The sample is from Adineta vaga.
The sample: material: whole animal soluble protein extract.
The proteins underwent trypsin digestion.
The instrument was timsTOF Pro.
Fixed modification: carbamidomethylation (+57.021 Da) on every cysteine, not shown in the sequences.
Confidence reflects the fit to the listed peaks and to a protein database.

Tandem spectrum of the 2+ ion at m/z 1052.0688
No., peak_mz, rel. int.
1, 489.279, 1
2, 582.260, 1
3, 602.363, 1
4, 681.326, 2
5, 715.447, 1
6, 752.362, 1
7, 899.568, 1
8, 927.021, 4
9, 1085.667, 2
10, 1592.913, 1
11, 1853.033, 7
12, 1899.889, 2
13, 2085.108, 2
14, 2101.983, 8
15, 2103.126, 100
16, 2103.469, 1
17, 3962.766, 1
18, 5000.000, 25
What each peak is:
489.279: y4
602.363: y5 +L
715.447: y6 +L
899.568: y8 +AL
1085.667: y10 +SV
1592.913: y15
1853.033: y17 +PY
927.021: y17²⁺
582.260: b5
681.326: b6 +V
752.362: b7 +A
2103.126: precursor
Sequence: YSPYAVAEHSVALLLSLNR
ID confidence: 0.90
Lower-ranked matches: none found
Formula: C96H151N25O28
Precursor error: +3.3 ppm
Explained intensity: 76%
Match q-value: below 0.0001
Precursor neutral mass: 2102.123 Da
Stretches of unproven order: Y1-S2, P3-Y4, E8-H9, S10-V11, A12-L13, S16-R19